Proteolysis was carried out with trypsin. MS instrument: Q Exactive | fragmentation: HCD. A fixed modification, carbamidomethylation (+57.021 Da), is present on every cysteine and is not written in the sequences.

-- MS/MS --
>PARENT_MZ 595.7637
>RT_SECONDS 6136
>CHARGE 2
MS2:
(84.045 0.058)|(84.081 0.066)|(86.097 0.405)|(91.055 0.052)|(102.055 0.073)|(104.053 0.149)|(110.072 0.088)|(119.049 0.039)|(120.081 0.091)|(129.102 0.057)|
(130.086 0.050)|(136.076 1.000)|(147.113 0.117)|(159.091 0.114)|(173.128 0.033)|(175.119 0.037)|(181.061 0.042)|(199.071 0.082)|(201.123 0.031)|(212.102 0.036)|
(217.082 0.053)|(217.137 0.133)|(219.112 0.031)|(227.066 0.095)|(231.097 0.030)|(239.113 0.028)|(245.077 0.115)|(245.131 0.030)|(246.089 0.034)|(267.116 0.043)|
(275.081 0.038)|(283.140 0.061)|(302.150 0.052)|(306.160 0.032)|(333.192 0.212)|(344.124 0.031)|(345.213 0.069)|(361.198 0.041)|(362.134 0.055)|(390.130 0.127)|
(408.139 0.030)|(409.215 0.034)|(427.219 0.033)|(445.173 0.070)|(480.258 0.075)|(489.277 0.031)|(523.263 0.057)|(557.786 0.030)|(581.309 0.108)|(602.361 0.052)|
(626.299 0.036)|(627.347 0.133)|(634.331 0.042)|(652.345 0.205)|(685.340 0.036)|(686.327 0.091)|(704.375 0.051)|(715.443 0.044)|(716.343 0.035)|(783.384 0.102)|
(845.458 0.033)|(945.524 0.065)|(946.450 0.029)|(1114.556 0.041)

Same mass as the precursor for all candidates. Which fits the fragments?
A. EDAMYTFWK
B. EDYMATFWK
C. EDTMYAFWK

Answer: B, EDYMATFWK.

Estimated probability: 99%
Ions assigned: [(84.045, "E-18 immonium"), (84.081, "K-17 immonium"), (102.055, "a1"), (104.053, "M immonium"), (120.081, "F immonium"), (129.102, "y1-18"), (130.086, "y1-17"), (136.076, "Y immonium"), (147.113, "y1"), (159.091, "W immonium"), (217.082, "a2"), (227.066, "b2-18"), (245.077, "b2"), (333.192, "y2"), (390.130, "b3-18"), (408.139, "b3"), (480.258, "y3"), (581.309, "y4"), (634.331, "y5-18"), (652.345, "y5"), (783.384, "y6"), (946.450, "y7")]